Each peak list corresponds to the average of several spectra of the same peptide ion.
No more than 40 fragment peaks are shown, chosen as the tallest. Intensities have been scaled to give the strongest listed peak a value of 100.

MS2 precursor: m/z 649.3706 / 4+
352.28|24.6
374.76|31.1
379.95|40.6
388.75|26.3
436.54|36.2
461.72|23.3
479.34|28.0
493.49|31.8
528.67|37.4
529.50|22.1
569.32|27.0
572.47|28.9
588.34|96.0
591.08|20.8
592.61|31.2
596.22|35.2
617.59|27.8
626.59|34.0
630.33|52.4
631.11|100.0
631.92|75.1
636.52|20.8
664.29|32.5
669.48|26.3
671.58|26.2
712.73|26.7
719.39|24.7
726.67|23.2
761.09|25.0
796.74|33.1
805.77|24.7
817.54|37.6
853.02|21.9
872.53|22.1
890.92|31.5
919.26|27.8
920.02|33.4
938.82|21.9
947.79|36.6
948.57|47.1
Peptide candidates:
  [iTRAQ8plex]-ALVIGGGIANFTDVAATFNGIIR | 0.90
Modifications: an iTRAQ 8-plex tag on the N-terminus; Chemical formula: C111[13C]7H192N31[15N]O33; Residues the ladder does not order: A1-V3, A9-N10, F11-T17, N19-R23
Assignments:
352.28|24.6 <unassigned>
374.76|31.1 <unassigned>
379.95|40.6 <unassigned>
388.75|26.3 <unassigned>
436.54|36.2 <unassigned>
461.72|23.3 <unassigned>
479.34|28.0 <unassigned>
493.49|31.8 <unassigned>
528.67|37.4 <unassigned>
529.50|22.1 <unassigned>
569.32|27.0 <unassigned>
572.47|28.9 <y_5>
588.34|96.0 <b_3>
591.08|20.8 <unassigned>
592.61|31.2 <unassigned>
596.22|35.2 <unassigned>
617.59|27.8 <unassigned>
626.59|34.0 <unassigned>
630.33|52.4 <unassigned>
631.11|100.0 <unassigned>
631.92|75.1 <unassigned>
636.52|20.8 <unassigned>
664.29|32.5 <unassigned>
669.48|26.3 <unassigned>
671.58|26.2 <unassigned>
712.73|26.7 <y_13++>
719.39|24.7 <y_6>
726.67|23.2 <unassigned>
761.09|25.0 <y_14-H2O++>
796.74|33.1 <unassigned>
805.77|24.7 <y_15++>
817.54|37.6 <unassigned>
853.02|21.9 <unassigned>
872.53|22.1 <b_7>
890.92|31.5 <y_17++>
919.26|27.8 <y_18++>
920.02|33.4 <unassigned>
938.82|21.9 <b_17++ or y_19-H2O++>
947.79|36.6 <y_19++>
948.57|47.1 <unassigned>

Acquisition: Species of origin: Arabidopsis thaliana. Dissociation method: CID. Low-resolution MS/MS; allow 0.5 m/z on fragment masses.